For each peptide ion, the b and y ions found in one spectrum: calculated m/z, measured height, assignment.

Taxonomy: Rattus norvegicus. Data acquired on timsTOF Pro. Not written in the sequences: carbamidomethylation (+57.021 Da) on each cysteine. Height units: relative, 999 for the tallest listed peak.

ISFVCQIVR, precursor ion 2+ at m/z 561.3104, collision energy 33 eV
348.192 420 b3
387.271 426 y3
515.330 668 y4
675.361 496 y5
735.349 216 b6
774.429 999 y6
921.497 585 y7
1008.530 662 y8

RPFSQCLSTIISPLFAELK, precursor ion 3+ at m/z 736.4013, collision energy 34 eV
388.679 647 b6 2+
389.239 352 y3
401.230 442 b3
409.245 999 y7 2+
445.221 536 b7 2+
452.761 583 y8 2+
460.277 210 y4
488.262 368 b4
488.737 552 b8 2+
509.303 494 y9 2+
539.261 373 b9 2+
565.845 273 y10 2+
595.803 426 b10 2+
607.345 231 y5
616.320 147 b5
616.368 562 y11 2+
652.345 394 b11 2+
695.861 342 b12 2+
720.429 321 y6
776.351 358 b6
817.482 910 y7
889.435 179 b7
904.514 337 y8
974.503 279 b17 2+
976.467 116 b8
977.521 415 y17 2+
1017.598 547 y9
1077.515 216 b9
1130.682 237 y10
1190.599 300 b10
1231.730 447 y11
1318.762 305 y12

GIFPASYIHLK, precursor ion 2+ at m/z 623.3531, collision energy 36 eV
318.181 839 b3
397.256 509 y3
510.340 939 y4
673.403 460 y5
760.435 919 y6
831.472 609 y7
928.525 999 y8

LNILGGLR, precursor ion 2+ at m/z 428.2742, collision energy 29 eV
228.134 333 b2
341.218 844 b3
402.246 696 y4
454.302 54 b4
515.330 583 y5
568.345 280 b6
628.414 999 y6
742.457 547 y7

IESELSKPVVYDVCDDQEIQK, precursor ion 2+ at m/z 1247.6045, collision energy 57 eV
459.209 391 b4
572.293 783 b5
760.384 324 y6
787.420 999 b7
884.472 432 b8
1035.441 338 y8
1082.609 823 b10
1245.672 526 b11
1360.699 486 b12

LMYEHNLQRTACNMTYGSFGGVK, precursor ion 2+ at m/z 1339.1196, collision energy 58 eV
360.224 999 y4
507.293 415 y5
674.297 674 b5
901.424 696 b7
1029.482 786 b8
1046.498 561 y10
1631.742 595 b13

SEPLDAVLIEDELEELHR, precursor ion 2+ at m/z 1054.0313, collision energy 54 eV
312.178 269 y2
425.262 453 y3
542.246 999 b5
554.305 512 y4
613.283 739 b6
683.347 621 y5
712.351 722 b7
796.431 588 y6
825.435 739 b8
925.474 554 y7
938.519 218 b9
1040.501 470 y8
1067.562 420 b10
1169.543 848 y9
1182.589 504 b11
1282.627 193 y10
1395.711 185 y11
1494.780 210 y12
1680.844 420 y14

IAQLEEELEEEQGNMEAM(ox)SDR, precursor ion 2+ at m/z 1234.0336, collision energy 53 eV
555.314 821 b5
595.250 383 y5
724.293 780 y6
926.483 999 b8
1026.398 794 y9
1055.526 342 b9
1154.457 452 y10
1654.668 671 y14